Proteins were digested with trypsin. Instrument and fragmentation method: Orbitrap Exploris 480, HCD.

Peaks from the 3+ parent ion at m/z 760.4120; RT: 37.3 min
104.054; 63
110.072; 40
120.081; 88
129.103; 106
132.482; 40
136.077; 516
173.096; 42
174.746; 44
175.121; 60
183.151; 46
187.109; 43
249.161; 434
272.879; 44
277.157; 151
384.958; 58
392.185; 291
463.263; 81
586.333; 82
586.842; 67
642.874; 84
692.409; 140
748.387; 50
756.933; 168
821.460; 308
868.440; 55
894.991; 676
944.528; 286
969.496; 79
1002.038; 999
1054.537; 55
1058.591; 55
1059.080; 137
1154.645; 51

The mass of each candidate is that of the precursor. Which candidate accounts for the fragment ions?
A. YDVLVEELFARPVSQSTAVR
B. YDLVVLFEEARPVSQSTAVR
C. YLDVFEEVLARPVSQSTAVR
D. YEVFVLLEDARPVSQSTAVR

The answer is C, YLDVFEEVLARPVSQSTAVR. For the b and y ions, the match counts are 6 for A, 7 for B, 13 for C and 7 for D.

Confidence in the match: almost certain, 99%
Interpreted peaks: 1002.04: y18^2, 894.99: y16^2, 136.08: imm Y, 249.16: a2, 821.46: y15^2, 392.19: b3, 944.53: y9, 756.93: y14^2, 277.16: b2, 692.41: y13^2, 120.08: imm F, 642.87: y12^2, 586.33: y11^2, 175.12: y1, 1058.59: y19^2, 1154.65: y11-17, 748.39: y7, 187.11: internal-VS